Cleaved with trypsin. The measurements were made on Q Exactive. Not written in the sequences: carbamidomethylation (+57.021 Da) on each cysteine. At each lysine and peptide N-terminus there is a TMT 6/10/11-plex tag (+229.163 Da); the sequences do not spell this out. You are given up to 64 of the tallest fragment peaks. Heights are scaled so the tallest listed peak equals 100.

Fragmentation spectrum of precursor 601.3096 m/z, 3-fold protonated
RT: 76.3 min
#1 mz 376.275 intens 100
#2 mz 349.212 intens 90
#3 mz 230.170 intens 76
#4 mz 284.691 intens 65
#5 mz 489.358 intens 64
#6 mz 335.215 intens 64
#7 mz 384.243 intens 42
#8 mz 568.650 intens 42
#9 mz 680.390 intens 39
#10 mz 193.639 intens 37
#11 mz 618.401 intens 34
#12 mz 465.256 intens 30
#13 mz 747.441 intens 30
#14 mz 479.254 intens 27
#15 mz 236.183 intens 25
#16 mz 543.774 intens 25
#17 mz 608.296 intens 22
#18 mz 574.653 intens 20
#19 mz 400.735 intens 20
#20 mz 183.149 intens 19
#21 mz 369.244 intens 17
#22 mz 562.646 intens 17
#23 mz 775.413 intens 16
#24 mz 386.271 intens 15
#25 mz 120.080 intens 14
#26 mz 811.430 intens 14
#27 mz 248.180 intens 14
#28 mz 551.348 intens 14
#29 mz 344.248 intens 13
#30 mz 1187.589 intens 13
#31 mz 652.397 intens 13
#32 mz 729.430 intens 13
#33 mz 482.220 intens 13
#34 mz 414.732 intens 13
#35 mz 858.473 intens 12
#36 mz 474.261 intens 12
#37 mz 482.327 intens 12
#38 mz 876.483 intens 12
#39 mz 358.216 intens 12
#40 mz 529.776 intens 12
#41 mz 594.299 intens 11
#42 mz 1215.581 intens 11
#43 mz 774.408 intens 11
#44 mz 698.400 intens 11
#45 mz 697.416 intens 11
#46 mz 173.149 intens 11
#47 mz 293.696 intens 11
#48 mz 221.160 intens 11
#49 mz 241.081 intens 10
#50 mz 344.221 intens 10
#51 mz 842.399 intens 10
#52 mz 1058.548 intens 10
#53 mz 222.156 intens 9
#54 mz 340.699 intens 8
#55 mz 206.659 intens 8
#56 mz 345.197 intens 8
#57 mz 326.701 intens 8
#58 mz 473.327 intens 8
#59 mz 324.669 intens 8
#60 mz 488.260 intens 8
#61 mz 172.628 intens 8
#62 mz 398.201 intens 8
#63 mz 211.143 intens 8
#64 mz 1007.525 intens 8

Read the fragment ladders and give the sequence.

Converting the precursor at m/z 601.3096 (3+) to neutral mass gives 1800.907 Da.

y-ion series, C-terminus onward, starting at 19.018 (water plus a proton):
y1 376.275: +357.257 = K(+229.16)
y2 489.358: +113.083 = L/I
y3 618.401: +129.043 = E
y4 747.441: +129.040 = E
y5 876.483: +129.042 = E
y6 1007.525: +131.042 = M
What is left from the last y ion to MH+: 794.39 = a gap of unknown composition

From these steps alone: [gap 794.39]MEEELK. Leu and Ile weigh the same, so both are written L.

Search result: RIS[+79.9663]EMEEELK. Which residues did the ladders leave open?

794.39: [+229.1629]-RIS[+79.9663]E, 794.389 by calculation
The peptide's calculated mass is 1800.910 Da.

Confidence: almost certain
Peak assignments:
y1+ 376.275
y2+ 489.358
y3+ 618.401
y4+ 747.441
y5+ 876.483
y6+ 1007.525
b1+ 386.271
b1++ 193.639
b4++ 398.201
y4-H2O+ 729.430
y5-H2O+ 858.473
b2-NH3+ 482.327
b3-H3PO4++ 284.691
b4-H3PO4+ 697.416
b4-H3PO4++ 349.212
b5-H3PO4++ 414.732
b6-H3PO4++ 479.254
b7-H3PO4++ 543.774
b8-H3PO4+ 1215.581
b8-H3PO4++ 608.296
prec-H3PO4+++ 568.650
whole tag 230.170